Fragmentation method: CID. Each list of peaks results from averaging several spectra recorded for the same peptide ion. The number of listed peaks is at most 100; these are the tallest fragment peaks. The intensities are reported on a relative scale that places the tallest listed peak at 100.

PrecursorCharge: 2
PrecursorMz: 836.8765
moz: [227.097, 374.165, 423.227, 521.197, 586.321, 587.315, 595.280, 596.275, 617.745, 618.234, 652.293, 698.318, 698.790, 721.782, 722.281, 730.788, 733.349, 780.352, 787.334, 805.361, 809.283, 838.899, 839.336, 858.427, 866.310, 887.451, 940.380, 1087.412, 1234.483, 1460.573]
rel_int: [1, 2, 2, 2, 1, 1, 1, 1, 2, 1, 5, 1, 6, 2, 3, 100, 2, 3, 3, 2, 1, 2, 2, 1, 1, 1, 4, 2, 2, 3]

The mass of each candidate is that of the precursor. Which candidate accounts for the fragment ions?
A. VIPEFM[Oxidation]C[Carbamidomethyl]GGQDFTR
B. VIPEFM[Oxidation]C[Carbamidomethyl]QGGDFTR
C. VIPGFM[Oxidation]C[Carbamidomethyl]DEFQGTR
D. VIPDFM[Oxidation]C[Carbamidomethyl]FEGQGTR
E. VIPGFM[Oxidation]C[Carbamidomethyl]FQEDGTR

Final answer: B, VIPEFM[Oxidation]C[Carbamidomethyl]QGGDFTR.

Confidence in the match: 0.99
Annotated peaks:
- 227.10: int(PE)
- 374.17: int(PEF)
- 423.23: y3
- 521.20: int(PEFM[Oxidation])
- 586.32: b5
- 595.28: y5
- 617.75: y10²⁺
- 652.29: y6
- 698.79: y12-CH4SO²⁺
- 721.78: y12-H2O²⁺
- 722.28: y12-NH3²⁺
- 730.79: y12²⁺
- 733.35: b6
- 780.35: y7
- 787.33: y13²⁺
- 809.28: int(PEFM[Oxidation]C[Carbamidomethyl]Q)
- 940.38: y8
- 1087.41: y9
- 1234.48: y10
- 1460.57: y12